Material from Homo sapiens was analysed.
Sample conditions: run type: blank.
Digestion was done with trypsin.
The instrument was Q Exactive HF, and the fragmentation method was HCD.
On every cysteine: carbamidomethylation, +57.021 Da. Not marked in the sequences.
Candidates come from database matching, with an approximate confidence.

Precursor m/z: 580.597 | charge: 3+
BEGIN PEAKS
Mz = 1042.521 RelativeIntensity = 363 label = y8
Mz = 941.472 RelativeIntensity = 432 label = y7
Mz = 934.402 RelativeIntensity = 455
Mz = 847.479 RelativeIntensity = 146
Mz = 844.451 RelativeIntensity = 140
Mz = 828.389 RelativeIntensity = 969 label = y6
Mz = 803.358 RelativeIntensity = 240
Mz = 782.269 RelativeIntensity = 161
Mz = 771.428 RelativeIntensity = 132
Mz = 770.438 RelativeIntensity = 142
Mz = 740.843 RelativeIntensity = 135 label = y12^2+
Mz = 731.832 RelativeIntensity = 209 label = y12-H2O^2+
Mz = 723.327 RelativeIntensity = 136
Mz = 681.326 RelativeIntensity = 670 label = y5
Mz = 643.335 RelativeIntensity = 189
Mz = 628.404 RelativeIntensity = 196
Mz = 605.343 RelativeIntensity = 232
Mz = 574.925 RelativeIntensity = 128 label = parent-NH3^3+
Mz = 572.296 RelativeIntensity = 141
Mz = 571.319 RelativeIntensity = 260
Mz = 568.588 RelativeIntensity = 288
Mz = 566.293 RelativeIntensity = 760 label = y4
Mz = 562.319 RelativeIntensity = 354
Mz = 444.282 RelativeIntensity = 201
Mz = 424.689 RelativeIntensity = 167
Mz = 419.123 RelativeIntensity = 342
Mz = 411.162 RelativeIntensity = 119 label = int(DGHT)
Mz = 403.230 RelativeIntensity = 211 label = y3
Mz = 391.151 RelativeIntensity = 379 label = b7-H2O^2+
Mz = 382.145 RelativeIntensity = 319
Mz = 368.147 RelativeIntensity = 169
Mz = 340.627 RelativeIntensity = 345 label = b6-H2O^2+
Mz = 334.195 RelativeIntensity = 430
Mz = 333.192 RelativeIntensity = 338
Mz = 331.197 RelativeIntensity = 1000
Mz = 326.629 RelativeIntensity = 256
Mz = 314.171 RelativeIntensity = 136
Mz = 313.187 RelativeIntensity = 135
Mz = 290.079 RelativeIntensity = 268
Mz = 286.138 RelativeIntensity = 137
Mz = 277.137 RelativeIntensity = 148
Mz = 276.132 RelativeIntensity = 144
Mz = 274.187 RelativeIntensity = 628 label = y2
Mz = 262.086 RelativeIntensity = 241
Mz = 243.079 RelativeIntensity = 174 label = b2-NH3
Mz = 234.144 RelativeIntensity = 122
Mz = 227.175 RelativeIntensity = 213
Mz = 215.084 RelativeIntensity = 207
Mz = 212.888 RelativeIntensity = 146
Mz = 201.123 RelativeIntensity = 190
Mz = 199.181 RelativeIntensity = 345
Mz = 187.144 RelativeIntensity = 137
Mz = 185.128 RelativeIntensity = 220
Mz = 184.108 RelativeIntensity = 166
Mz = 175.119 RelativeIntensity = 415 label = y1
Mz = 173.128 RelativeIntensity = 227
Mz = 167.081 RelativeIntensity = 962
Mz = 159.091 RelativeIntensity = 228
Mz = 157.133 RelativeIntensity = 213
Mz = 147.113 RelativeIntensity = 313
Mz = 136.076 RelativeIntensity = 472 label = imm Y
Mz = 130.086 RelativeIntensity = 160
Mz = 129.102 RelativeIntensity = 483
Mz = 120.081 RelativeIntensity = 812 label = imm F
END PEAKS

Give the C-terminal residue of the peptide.
Arginine, i.e. R.

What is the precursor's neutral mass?
That works out to 1738.769 Da: (m/z − 1.00728) × 3.

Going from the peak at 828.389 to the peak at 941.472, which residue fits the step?
The peaks are 113.083 apart, matching leucine or isoleucine (L/I) with residue mass 113.084.

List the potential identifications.
QMEDGHTLFDYEVR
Estimated confidence: 99%
Could also be: none found
Probable second peptide in the scan: IIMCAWNPR (2+), giving b2 = 227.175, y4 = 572.296, y5 = 643.335, y6 = 803.358, y7 = 934.402